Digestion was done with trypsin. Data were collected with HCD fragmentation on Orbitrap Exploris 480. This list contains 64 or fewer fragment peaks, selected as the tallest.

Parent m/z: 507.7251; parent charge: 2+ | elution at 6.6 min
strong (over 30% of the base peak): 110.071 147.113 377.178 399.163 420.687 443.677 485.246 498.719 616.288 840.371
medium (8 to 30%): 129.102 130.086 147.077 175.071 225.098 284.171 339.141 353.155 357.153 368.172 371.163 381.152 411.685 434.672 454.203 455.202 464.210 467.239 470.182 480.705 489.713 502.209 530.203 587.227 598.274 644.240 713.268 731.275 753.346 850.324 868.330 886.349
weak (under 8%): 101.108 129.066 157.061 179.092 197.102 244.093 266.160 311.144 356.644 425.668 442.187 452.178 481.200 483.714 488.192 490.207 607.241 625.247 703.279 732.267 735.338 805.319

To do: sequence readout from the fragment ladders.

The neutral mass calculated from the precursor m/z 507.7251 and charge 2+ is 1013.436 Da.

y series, reading in from the C-terminus, initial value water plus a proton (19.018):
y1 147.113: +128.095 = K
y2 284.171: +137.058 = H
y ion 485.246: +201.075 = a gap that could be N + S
y ion 616.288: +131.042 = M
y ion 753.346: +137.058 = H
y ion 840.371: +87.025 = S
Between the last y ion and the whole peptide (MH+): 174.07 = maybe S + S

The b ladder begins at 1.007 (a proton) and is read from the N-terminus:
b2 175.071: +174.064 = a gap that could be A + C, or S + S
b4 399.163: +224.092 = a gap that could be H + S
b5 530.203: +131.040 = M
b6 587.227: +57.024 = G
b7 644.240: +57.013 = G
b8 731.275: +87.035 = S
b9 868.330: +137.055 = H
Remaining mass between the last b ion and MH+ - H2O: 128.10 = K

Putting the steps together: <gap 174.064>SHMGGSHK. This is not a full sequence.

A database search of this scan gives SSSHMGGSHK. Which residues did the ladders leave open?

The gap of 174.064 is SS, calculated 174.064.
Whole peptide: calculated 1013.435 Da, measured 1013.436.

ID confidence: 0.99
Matched peaks: 147.11: y1; 284.17: y2; 485.25: y5; 616.29: y6; 753.35: y7; 377.18: y7^2+; 840.37: y8; 420.69: y8^2+; 464.21: y9^2+; 175.07: b2; 399.16: b4; 530.20: b5; 587.23: b6; 644.24: b7; 731.28: b8; 868.33: b9; 434.67: b9^2+; 129.10: y1-H2O; 130.09: y1-NH3; 266.16: y2-H2O; 467.24: y5-H2O; 598.27: y6-H2O; 735.34: y7-H2O; 368.17: y7-H2O^2+; 411.69: y8-H2O^2+; 455.20: y9-H2O^2+; 157.06: b2-H2O; 244.09: b3-H2O; 381.15: b4-H2O; 713.27: b8-H2O; 850.32: b9-H2O; 425.67: b9-H2O^2+; 147.08: a2; 502.21: a5; 703.28: a8; 498.72: prec-H2O^2+; 197.10: int SH-CO; 225.10: int SH; 339.14: int GGSH; 101.11: imm(K); 110.07: imm(H)